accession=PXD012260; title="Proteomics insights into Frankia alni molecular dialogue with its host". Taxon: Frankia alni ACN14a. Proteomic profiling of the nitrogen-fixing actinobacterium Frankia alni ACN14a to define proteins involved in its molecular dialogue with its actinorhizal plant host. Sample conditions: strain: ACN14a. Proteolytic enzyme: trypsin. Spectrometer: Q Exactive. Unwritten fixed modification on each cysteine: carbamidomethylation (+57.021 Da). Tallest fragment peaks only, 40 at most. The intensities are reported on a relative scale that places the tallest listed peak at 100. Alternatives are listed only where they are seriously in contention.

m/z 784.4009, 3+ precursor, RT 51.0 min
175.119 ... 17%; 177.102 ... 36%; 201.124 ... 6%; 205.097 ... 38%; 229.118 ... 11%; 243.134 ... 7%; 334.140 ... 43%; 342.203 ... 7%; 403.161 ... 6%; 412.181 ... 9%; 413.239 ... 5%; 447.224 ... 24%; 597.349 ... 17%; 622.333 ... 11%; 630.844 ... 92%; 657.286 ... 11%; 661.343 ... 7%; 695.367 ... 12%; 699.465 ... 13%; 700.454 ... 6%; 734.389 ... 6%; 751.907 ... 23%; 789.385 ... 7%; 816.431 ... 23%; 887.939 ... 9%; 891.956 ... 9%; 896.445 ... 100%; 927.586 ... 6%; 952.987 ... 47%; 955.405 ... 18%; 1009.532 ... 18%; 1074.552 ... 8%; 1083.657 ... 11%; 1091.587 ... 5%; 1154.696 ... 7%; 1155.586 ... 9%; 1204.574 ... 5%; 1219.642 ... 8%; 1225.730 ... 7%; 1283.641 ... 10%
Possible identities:
1. GFELICEIEPPTRPDLTHAR (99%)
Modified residues: only the fixed ones | Chemical formula: C103H163N29O32S | Theoretical neutral mass: 2350.1740 Da | Share of listed intensity explained: 75% | Bond coverage: 10 of 19 | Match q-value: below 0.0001 | Observed mass: 2350.181 Da | Residues whose order the peaks leave open: G1-F2, P10-D15, L16-A19
Peak annotations: y15++ 896.445, y11++ 630.844, y16++ 952.987, b3 334.140, b2 205.097, a2 177.102, b4 447.224, y14++ 816.431, y13++ 751.907, y17++ 1009.532, y1 175.119, y5 597.349, y12++ 695.367, int. DL 229.118, y11-NH3++ 622.333, y15-NH3++ 887.939, int. EL 243.134, int. DL-CO 201.124